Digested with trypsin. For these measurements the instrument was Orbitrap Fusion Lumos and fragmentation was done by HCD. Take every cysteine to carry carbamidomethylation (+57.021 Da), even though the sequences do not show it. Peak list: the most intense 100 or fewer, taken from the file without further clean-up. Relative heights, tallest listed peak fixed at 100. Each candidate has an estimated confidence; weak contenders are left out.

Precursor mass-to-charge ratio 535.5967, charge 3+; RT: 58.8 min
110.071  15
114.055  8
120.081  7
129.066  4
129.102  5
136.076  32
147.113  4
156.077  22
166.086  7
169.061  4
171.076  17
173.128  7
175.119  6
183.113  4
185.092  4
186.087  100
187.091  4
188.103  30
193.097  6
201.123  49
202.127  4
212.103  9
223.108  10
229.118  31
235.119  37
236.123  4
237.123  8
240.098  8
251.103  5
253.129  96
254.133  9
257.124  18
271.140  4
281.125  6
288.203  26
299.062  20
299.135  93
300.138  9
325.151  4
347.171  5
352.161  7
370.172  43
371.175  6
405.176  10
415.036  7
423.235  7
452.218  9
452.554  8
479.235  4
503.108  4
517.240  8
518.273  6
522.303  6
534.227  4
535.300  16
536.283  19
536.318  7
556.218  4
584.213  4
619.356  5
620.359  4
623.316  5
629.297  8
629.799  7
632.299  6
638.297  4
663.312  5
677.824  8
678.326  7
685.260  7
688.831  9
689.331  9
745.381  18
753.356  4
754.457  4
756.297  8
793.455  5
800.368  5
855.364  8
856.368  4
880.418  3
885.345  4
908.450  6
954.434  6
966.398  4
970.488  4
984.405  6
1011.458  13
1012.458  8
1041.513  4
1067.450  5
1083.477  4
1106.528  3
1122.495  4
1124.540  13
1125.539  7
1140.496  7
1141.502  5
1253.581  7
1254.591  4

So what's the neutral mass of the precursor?
1603.768 Da; that is (m/z − 1.00728) times 3.

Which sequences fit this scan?
VEMEDAHTAVVGIPH
Estimated confidence: 99%
Competing matches: n/a

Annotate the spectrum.
110.07 imm H | 156.08 y1 | 201.12 a2 | 202.13 a2 13C | 229.12 b2 | 235.12 y2-H2O | 236.12 y2-H2O 13C | 253.13 y2 | 254.13 y2 13C | 423.24 y4 | 522.30 y5 | 623.32 y12^2+ | 688.83 y13^2+ | 689.33 y13^2+ 13C | 753.36 y14^2+ | 793.46 y8 | 966.40 b9-H2O | 984.41 b9 | 1083.48 b10

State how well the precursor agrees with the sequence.
Theoretical m/z = 535.5961, thus error = +1.1 ppm.

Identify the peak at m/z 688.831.
m/z 688.831 = y13^2+; the last 13 residues (MEDAHTAVVGIPH), charge 2+.

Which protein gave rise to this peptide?
Protein phosphatase 1B (Ppm1b, P36993), residues 34 to 48.

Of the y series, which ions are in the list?
y1, y2, y4, y5, y8, y12, y13 and y14.